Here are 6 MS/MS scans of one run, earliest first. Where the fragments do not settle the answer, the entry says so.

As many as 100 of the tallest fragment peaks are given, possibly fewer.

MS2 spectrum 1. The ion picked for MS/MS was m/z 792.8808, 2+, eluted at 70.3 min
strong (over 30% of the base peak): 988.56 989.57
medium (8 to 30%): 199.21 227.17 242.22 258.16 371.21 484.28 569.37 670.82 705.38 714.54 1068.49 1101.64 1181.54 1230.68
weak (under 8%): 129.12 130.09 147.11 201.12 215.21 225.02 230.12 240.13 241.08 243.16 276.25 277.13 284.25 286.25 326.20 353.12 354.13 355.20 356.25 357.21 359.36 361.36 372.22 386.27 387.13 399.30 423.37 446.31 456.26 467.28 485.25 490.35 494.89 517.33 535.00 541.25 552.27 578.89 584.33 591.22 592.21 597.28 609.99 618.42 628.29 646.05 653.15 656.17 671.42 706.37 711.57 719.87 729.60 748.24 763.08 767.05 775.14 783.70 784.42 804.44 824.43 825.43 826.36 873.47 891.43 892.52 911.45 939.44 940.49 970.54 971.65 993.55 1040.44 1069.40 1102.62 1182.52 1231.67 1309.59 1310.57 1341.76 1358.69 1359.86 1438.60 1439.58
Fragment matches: 147.11 = y1, 276.25 = y2, 517.33 = y4, 993.55 = y8, 714.54 = y11++, 592.21 = b4, 826.36 = b6, 939.44 = b7, 1068.49 = b8, 1181.54 = b9, 1309.59 = b10, 1438.60 = b11, 129.12 = y1-H2O, 258.16 = y2-H2O, 386.27 = y3-H2O, 628.29 = y5-H2O, 371.21 = y6-H2O++, 705.38 = y11-H2O++, 286.25 = a2, 940.49 = b7 iso1, 1069.40 = b8 iso1, 1182.52 = b9 iso1, 1310.57 = b10 iso1, 1439.58 = b11 iso1
Sequences that fit:
#1 (+42.01)-DRYDSFIELQEK - low

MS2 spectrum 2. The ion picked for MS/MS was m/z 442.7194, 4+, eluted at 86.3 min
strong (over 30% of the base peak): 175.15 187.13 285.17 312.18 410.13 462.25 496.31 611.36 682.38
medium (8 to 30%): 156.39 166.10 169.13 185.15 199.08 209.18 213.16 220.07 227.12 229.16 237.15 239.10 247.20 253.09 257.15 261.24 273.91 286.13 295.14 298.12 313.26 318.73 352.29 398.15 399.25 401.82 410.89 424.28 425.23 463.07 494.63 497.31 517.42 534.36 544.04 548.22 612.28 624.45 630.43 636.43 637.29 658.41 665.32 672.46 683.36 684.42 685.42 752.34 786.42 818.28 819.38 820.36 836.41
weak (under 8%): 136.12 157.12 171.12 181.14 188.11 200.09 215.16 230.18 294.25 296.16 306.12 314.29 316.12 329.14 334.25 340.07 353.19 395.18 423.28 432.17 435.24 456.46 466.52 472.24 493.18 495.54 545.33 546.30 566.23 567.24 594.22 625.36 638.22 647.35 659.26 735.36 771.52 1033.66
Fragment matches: 175.15 = y1, 312.18 = y2, 425.23 = y3, 213.16 = y3++, 496.31 = y4, 611.36 = y5, 682.38 = y6, 819.38 = y7, 410.13 = y7++, 1033.66 = y9, 517.42 = y9++, 624.45 = y11++, 462.25 = y12+++, 285.17 = b2, 261.24 = b4++, 318.73 = b5++, 735.36 = b6, 836.41 = b7, 544.04 = b9++, 672.46 = b12++, 294.25 = y2-H2O, 295.14 = y2-NH3, 665.32 = y6-NH3, 257.15 = a2, 497.31 = y4 iso1, 612.28 = y5 iso1, 683.36 = y6 iso1
Sequences that fit:
#1 FDVHDVTLHADAIHR with a sodium ion in place of a proton (+21.982 Da) (unlocalised) - fairly high

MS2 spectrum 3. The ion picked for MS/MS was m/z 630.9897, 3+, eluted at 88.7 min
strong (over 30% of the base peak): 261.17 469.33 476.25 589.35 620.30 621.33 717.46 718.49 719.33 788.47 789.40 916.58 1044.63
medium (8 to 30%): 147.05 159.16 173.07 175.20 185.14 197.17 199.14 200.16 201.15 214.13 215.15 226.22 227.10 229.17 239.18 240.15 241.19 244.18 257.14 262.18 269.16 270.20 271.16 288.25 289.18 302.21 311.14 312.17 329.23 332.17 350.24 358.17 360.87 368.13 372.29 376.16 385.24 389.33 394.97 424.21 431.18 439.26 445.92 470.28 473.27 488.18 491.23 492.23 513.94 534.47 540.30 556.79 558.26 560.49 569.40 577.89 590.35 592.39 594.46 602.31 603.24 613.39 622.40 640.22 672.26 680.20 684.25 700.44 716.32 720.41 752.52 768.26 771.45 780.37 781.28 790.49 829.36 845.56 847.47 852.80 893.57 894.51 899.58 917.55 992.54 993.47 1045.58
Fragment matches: 175.20 = y1, 288.25 = y2, 389.33 = y3, 476.25 = y4, 589.35 = y5, 717.46 = y6, 788.47 = y7, 916.58 = y8, 1044.63 = y9, 289.18 = b2, 376.16 = b3, 491.23 = b4, 620.30 = b5, 847.47 = b7, 700.44 = y6-NH3, 771.45 = y7-NH3, 358.17 = b3-H2O, 473.27 = b4-H2O, 602.31 = b5-H2O, 829.36 = b7-H2O, 261.17 = a2, 271.16 = b2-H2O or y2-NH3, 492.23 = b4 iso1, 590.35 = y5 iso1, 621.33 = b5 iso1, 718.49 = y6 iso1, 789.40 = y7 iso1, 917.55 = y8 iso1, 1045.58 = y9 iso1
Sequences that fit:
#1 (+42.01)-VFSDEVQQQAQLSTIR - fairly high

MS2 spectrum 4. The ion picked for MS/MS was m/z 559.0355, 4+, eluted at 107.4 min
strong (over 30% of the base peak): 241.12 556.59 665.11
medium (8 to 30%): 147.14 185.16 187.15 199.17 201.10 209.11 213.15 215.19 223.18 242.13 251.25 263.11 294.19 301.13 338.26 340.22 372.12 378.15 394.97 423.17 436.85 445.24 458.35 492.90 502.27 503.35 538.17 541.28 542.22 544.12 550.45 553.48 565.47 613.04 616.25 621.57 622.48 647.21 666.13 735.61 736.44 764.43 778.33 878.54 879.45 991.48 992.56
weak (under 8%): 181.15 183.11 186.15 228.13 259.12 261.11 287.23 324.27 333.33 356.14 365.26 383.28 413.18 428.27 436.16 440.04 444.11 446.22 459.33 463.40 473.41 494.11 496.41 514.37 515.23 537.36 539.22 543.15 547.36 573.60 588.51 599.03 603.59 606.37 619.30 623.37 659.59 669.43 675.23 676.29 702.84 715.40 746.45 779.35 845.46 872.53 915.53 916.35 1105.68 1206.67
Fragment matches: no ion series assigned
Sequences that fit: no confident match

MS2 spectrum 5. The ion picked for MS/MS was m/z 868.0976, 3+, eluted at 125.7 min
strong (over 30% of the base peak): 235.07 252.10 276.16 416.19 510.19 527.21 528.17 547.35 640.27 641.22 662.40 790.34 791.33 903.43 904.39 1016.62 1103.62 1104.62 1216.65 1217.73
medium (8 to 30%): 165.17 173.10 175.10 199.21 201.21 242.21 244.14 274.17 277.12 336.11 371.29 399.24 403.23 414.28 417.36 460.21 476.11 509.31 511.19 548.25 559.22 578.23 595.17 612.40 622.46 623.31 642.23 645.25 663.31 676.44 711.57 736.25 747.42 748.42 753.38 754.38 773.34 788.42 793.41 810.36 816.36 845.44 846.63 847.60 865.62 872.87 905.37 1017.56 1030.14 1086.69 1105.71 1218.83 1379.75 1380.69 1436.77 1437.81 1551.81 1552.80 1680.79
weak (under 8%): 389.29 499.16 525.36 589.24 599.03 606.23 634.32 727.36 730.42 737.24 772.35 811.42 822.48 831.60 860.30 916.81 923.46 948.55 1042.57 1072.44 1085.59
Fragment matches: 175.10 = y1, 274.17 = y2, 403.23 = y3, 460.21 = y4, 547.35 = y5, 662.40 = y6, 790.34 = y7, 903.43 = y8, 1016.62 = y9, 1103.62 = y10, 1216.65 = y11, 1379.75 = y12, 1436.77 = y13, 1551.81 = y14, 252.10 = b2, 399.24 = b3, 527.21 = b4, 640.27 = b5, 753.38 = b6, 810.36 = b7, 923.46 = b8, 612.40 = b11++, 772.35 = y7-H2O, 773.34 = y7-NH3, 1085.59 = y10-H2O, 831.60 = y15-H2O++, 235.07 = b2-NH3, 510.19 = b4-NH3, 623.31 = b5-NH3, 793.41 = b7-NH3, 499.16 = a4, 511.19 = b4-NH3 iso1, 528.17 = b4 iso1, 548.25 = y5 iso1, 641.22 = b5 iso1, 663.31 = y6 iso1, 754.38 = b6 iso1, 791.33 = y7 iso1, 811.42 = b7 iso1, 904.39 = y8 iso1, 1017.56 = y9 iso1, 1104.62 = y10 iso1, 1217.73 = y11 iso1, 1380.69 = y12 iso1, 1552.80 = y14 iso1
Sequences that fit:
#1 NDFQLIGIQDGYLSLLQDSGEVR + a sodium ion in place of a proton (+21.982 Da) (site open) - fairly high

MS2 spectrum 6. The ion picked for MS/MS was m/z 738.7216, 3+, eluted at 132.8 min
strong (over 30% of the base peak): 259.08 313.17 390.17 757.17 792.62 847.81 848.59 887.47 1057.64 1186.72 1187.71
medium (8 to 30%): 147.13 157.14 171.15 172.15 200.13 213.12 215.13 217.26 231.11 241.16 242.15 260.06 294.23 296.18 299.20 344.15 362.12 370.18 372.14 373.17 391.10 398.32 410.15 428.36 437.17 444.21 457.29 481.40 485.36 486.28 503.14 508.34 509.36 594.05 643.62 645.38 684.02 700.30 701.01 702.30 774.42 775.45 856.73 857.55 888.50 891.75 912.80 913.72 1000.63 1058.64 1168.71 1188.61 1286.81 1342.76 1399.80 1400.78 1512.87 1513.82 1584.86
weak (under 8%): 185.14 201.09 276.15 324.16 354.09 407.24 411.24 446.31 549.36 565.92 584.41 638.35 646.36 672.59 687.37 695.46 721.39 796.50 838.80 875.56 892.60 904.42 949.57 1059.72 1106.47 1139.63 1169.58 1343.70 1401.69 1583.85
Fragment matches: 147.13 = y1, 294.23 = y2, 407.24 = y3, 508.34 = y4, 645.38 = y5, 774.42 = y6, 887.47 = y7, 1000.63 = y8, 1057.64 = y9, 1186.72 = y10, 594.05 = y10++, 643.62 = y11++, 1342.76 = y12, 1399.80 = y13, 700.30 = y13++, 1512.87 = y14, 757.17 = y14++, 1583.85 = y15, 792.62 = y15++, 856.73 = y16++, 259.08 = b2, 390.17 = b3, 503.14 = b4, 702.30 = b6, 276.15 = y2-H2O, 1168.71 = y10-H2O, 241.16 = b2-H2O, 372.14 = b3-H2O, 1139.63 = b11-H2O, 231.11 = a2, 362.12 = a3, 391.10 = b3 iso1, 646.36 = y5 iso1, 888.50 = y7 iso1, 1058.64 = y9 iso1, 1169.58 = y10-H2O iso1, 1187.71 = y10 iso1, 1343.70 = y12 iso1, 1400.78 = y13 iso1, 1513.82 = y14 iso1
Sequences that fit:
#1 (+42.01)-TDMIQALGGVEGILEHTLFK - low

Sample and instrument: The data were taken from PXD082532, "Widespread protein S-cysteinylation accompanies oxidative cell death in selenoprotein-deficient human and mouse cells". The study covers Homo sapiens and Mus musculus. Experimental condition: extract: in-gel tryptic digest. Proteolysis: trypsin. Which instrument and fragmentation? Orbitrap Fusion Lumos and HCD. Fragment masses are of low resolution, good to about 0.5 m/z.